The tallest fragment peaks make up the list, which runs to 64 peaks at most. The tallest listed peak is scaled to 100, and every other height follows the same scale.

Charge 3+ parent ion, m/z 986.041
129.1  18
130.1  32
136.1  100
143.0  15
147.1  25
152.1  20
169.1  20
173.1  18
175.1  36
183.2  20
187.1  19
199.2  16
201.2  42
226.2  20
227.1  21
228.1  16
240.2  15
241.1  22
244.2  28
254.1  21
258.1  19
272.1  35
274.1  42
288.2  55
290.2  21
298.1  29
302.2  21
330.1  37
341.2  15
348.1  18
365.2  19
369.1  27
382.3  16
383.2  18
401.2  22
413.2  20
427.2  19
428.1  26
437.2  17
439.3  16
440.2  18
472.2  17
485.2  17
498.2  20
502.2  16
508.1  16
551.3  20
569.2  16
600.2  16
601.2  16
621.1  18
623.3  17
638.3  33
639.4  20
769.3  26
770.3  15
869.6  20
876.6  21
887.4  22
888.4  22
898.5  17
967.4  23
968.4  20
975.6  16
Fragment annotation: 147.1 y1; 244.2 y2; 498.2 y4; 201.2 b2; 272.1 b3; 401.2 b4; 472.2 b5; 601.2 b6; 769.3 b8; 129.1 y1-H2O; 130.1 y1-NH3; 226.2 y2-H2O; 227.1 y2-NH3; 254.1 b3-H2O; 383.2 b4-H2O; 173.1 a2
Top hit: EAAEAEPAEPSS[+79.9663]PAAEAEGAS[+79.9663]ASSTSS[+79.9663]PK 15%; else EAAEAEPAEPSS[+79.9663]PAAEAEGASAS[+79.9663]STSS[+79.9663]PK 15%; else EAAEAEPAEPSS[+79.9663]PAAEAEGAS[+79.9663]ASSTS[+79.9663]SPK 5%; else EAAEAEPAEPSSPAAEAEGAS[+79.9663]AS[+79.9663]STSS[+79.9663]PK 5%

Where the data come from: The sample was obtained from Mus musculus. The measurements were made on Orbitrap Fusion Lumos. Expect fragment mass errors of up to 0.5 m/z.